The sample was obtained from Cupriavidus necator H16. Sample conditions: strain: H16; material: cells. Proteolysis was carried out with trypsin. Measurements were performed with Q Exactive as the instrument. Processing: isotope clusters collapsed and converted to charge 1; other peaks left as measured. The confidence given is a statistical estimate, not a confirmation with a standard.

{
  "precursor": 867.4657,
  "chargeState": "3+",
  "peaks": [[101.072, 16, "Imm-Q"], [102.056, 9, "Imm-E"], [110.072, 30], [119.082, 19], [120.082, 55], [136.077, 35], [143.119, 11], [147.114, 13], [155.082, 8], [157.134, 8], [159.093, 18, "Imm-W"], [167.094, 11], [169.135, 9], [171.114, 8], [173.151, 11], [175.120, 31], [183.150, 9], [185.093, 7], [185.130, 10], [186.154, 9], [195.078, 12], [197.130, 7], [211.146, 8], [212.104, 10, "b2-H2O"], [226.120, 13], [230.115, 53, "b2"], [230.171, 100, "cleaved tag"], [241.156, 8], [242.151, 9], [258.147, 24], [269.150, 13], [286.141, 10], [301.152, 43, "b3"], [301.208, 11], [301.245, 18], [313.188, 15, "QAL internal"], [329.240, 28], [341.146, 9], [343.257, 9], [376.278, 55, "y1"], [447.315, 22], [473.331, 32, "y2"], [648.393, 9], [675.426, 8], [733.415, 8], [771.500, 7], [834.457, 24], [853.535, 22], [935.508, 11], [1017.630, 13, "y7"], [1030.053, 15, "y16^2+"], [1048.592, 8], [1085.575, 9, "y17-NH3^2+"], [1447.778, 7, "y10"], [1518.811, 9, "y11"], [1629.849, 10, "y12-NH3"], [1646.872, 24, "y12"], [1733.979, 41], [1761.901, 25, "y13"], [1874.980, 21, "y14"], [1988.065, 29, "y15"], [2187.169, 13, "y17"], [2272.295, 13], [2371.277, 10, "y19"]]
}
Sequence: TQALQALIDQAWEDRTSLSPK(tmt)
Assignment confidence: 0.99
Modifications: a TMT 6/10/11-plex tag on K21
Chemical formula: C111[13C]4H187N30[15N]O37
Calculated mass: 2599.3809 Da
Error: -2.2 ppm
Explained intensity: 46%
Backbone bonds with an ion: 13 of 20
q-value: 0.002
Protein: 2,3,4,5-tetrahydropyridine-2,6-dicarboxylate N-succinyltransferase (dapD, Q0KA05)
Residues: 2-22
Protein's organism: Cupriavidus necator
Measured neutral mass: 2599.375 Da
Order not fixed by the main ion series: T1-Q2, W12-D14, R15-S19